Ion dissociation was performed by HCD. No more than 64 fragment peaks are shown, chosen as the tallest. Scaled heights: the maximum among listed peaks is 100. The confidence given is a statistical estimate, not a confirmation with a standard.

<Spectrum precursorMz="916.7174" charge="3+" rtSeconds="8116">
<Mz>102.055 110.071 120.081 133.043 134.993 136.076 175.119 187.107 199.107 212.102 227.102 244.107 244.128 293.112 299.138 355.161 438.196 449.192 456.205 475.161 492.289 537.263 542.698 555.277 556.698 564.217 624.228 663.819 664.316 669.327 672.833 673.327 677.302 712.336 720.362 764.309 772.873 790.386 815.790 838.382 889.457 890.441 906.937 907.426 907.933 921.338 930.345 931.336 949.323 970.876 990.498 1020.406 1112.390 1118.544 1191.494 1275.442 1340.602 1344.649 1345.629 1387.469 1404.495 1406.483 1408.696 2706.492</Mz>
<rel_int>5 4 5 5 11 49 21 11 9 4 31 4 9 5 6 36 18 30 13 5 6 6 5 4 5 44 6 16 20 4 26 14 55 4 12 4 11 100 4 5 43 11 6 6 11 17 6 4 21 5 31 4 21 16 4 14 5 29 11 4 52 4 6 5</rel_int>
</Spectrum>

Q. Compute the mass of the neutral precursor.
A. 2747.130 Da = 3 × (m/z − 1.00728).

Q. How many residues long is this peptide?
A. 22 amino acid residues.

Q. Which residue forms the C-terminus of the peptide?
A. R (arginine).

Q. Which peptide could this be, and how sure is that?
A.
1) C[+57.0215]GC[+57.0215]YHN[+0.9840]GVYYEPEQTVLIDNC[+57.0215]R | 0.99

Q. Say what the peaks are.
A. 175.119 [y1+], 449.192 [y3+], 564.217 [y4+], 677.302 [y5+], 790.386 [y6+], 889.457 [y7+], 990.498 [y8+], 1118.544 [y9+], 1344.649 [y11+], 672.833 [y11++], 949.323 [b8+], 475.161 [b8++], 1112.390 [b9+], 556.698 [b9++], 1275.442 [b10+], 1404.495 [b11+], 815.790 [b13++], 930.345 [b15++], 663.819 [y11-H2O++], 664.316 [y11-NH3++], 1387.469 [b11-NH3+], 921.338 [b15-H2O++], 970.876 [b16-H2O++], 133.043 [a1+], 199.107 [int(EP-CO)], 227.102 [int(EP)], 293.112 [int(YE)], 355.161 [int(PEQ)], 456.205 [int(PEQT)], 555.277 [int(PEQTV)], 102.055 [immonium E], 110.071 [immonium H], 136.076 [immonium Y]

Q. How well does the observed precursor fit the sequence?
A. The theoretical m/z is 916.7211, which gives an error of -4.0 ppm.

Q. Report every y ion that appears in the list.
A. y1, y3, y4, y5, y6, y7, y8, y9 and y11.

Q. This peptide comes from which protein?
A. IgGFc-binding protein (FCGBP, Q9Y6R7), residues 1585 to 1606.